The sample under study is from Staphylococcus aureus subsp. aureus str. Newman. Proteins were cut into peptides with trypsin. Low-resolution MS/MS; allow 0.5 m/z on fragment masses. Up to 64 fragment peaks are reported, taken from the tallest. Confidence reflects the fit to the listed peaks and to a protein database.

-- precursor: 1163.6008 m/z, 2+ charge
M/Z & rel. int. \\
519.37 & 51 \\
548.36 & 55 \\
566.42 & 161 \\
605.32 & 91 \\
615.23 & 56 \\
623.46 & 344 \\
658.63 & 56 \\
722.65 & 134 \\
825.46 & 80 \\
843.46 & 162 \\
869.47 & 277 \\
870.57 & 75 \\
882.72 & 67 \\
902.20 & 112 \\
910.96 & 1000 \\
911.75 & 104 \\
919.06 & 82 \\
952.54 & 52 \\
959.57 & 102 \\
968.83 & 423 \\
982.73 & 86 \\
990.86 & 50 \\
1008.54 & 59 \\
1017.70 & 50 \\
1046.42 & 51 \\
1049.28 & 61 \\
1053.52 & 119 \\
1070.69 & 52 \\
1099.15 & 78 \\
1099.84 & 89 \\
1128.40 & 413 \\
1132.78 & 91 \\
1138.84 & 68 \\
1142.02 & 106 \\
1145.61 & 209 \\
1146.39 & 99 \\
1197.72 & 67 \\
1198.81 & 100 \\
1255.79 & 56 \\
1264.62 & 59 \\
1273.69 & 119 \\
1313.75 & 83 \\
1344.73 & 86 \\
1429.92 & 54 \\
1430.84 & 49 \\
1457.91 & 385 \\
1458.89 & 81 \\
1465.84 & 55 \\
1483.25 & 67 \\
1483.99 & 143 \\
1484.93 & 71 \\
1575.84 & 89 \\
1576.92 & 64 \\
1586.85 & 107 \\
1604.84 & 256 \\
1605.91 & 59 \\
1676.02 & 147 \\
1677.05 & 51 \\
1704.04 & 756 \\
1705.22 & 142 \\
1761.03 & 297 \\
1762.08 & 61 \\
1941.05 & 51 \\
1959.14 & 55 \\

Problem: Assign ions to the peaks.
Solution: y6 at 566.42, y7 at 623.46, y8 at 722.65, y9 at 869.47, y10 at 982.73, y13 at 1273.69, y15 at 1483.99, y17²⁺ at 882.72, y18²⁺ at 910.96, y19²⁺ at 968.83, y21²⁺ at 1099.84, y22²⁺ at 1128.40, b8 at 843.46, b10 at 1053.52, b12 at 1197.72, b13 at 1344.73, b14 at 1457.91, b15 at 1604.84, b16 at 1704.04, b17 at 1761.03, b19 at 1959.14, y6-H2O at 548.36, y7-H2O at 605.32, y12-H2O at 1198.81, y13-H2O at 1255.79, y15-H2O at 1465.84, y18-H2O²⁺ at 902.20, y19-H2O²⁺ at 959.57, b8-H2O at 825.46, b15-H2O at 1586.85, b19-H2O at 1941.05, a14 at 1429.92, a16 at 1676.02, y9 iso1 at 870.57, b14 iso1 at 1458.89, y15 iso1 at 1484.93, b15 iso1 at 1605.91, b16 iso1 at 1705.22, b17 iso1 at 1762.08

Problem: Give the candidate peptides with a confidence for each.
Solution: AGFDDGNR(+10)PIGSFLFVGPTGVGK(+8)
Est. probability: 0.99
Lower-ranked matches: none found

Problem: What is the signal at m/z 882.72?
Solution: m/z 882.72 is due to y17²⁺, that is, the last 17 residues (NRPIGSFLFVGPTGVGK), charge 2+.

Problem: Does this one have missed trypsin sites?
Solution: No missed sites.

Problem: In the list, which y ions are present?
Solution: y6, y7, y8, y9, y10, y13, y15, y17, y18, y19, y21 and y22.